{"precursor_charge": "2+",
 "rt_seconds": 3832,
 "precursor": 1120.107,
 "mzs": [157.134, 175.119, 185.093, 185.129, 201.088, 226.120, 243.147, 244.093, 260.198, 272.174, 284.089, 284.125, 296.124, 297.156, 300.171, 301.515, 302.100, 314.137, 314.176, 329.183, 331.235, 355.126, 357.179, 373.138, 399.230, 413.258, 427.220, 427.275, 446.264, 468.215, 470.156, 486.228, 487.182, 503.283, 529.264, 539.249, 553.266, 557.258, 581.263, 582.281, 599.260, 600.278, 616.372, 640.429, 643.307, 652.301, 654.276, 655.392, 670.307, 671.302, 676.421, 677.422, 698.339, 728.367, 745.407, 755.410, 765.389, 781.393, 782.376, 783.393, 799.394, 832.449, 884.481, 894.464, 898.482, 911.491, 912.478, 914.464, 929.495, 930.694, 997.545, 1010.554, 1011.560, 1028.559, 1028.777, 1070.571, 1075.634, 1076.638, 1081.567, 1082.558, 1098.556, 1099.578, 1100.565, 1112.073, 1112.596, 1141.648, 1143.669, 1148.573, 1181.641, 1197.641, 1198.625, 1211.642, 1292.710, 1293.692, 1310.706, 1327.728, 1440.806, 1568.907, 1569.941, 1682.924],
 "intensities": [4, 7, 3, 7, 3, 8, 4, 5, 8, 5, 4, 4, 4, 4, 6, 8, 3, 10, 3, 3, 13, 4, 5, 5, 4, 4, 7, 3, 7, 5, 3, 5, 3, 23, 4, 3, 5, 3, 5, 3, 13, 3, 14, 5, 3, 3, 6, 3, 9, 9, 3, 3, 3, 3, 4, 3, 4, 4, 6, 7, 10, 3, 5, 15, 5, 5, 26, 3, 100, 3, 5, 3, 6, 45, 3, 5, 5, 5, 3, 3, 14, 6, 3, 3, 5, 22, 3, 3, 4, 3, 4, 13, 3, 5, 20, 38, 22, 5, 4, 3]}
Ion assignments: 260.198 y2 +LK | 331.235 y3 +A | 446.264 y4 +D | 503.283 y5 +G | 616.372 y6 +I | 745.407 y7 +E | 832.449 y8 +S | 929.495 y9 +P | 1028.559 y10 +V | 1141.648 y11 +I | 1327.728 y12 +W | 1440.806 y13 +L | 1568.907 y14 +K | 1682.924 y15 +N | 185.129 b2 +IA | 314.176 b3 +E | 486.228 b5 +GD | 557.258 b6 +A | 671.302 b7 +N | 799.394 b8 +K | 912.478 b9 +L | 1098.556 b10 +W | 1211.642 b11 +I | 1310.706 b12 +V | 911.491 y9-H2O | 1010.554 y10-H2O | 468.215 b5-H2O | 539.249 b6-H2O | 654.276 b7-NH3 | 781.393 b8-H2O | 782.376 b8-NH3 | 894.464 b9-H2O | 1292.710 b12-H2O | 1293.692 b12-NH3 | 157.134 a2 | 529.264 a6 | 643.307 a7 | 884.481 a9 | 1070.571 a10 | 185.093 PS internal | 201.088 AE internal | 243.147 NK internal | 244.093 GDA internal | 272.174 LW-CO internal | 284.089 EGD-H2O internal | 296.124 PSE-H2O internal | 300.171 LW internal | 302.100 EGD internal | 314.137 PSE internal | 357.179 IGDA internal | 373.138 AEGD internal | 413.258 LWI internal | 427.220 PSEI internal
Peptide matches:
1. IAEGDANKLWIVPSEIGDALK - confident
Molecular formula: C101H163N25O32 | Cleavages seen: 17 of 20 | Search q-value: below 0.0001 | Neutral mass: 2238.199 Da | Order not shown by the fragments: I1-A2, G4-D5, L20-K21

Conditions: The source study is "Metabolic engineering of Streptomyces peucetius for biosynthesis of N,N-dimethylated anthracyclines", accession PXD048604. The sample derives from Streptomyces peucetius subsp. caesius. Proteolysis: trypsin. MS instrument: Q Exactive HF | fragmentation: HCD.